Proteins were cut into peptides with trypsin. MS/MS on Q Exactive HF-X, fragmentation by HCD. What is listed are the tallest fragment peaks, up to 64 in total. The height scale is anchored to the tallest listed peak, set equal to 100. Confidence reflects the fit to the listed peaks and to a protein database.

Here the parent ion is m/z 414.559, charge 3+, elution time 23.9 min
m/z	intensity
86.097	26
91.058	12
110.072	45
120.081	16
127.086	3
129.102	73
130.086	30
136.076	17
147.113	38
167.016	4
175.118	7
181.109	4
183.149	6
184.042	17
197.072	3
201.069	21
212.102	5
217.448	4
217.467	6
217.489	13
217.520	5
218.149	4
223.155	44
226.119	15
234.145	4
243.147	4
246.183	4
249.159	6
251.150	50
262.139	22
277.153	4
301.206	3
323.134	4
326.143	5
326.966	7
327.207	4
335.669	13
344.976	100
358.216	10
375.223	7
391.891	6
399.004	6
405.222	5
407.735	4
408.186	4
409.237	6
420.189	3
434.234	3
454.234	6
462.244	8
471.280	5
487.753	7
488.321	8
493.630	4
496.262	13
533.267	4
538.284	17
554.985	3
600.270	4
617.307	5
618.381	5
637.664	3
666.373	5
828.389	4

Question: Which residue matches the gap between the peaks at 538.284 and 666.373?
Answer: The spacing of 128.089 matches lysine (K), whose residue mass is 128.095.

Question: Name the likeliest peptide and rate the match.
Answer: HLPNNKYIDK (high)

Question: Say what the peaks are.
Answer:
86.10 → Imm-L/I
110.07 → Imm-H
129.10 → y1-H2O
130.09 → y1-NH3
136.08 → Imm-Y
147.11 → y1
212.10 → internal PN
223.16 → a2
243.15 → internal NK
249.16 → internal YI-CO
251.15 → b2
262.14 → y2
277.15 → internal YI
326.14 → internal PNN
375.22 → y3
462.24 → b4
487.75 → y8-NH3++
496.26 → y8++
538.28 → y4
666.37 → y5

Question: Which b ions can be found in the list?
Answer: b2 and b4.

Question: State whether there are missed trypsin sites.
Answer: 1, namely after K6.

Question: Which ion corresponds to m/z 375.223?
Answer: It is y3 at m/z 375.223: the last 3 residues (IDK), charge 1+.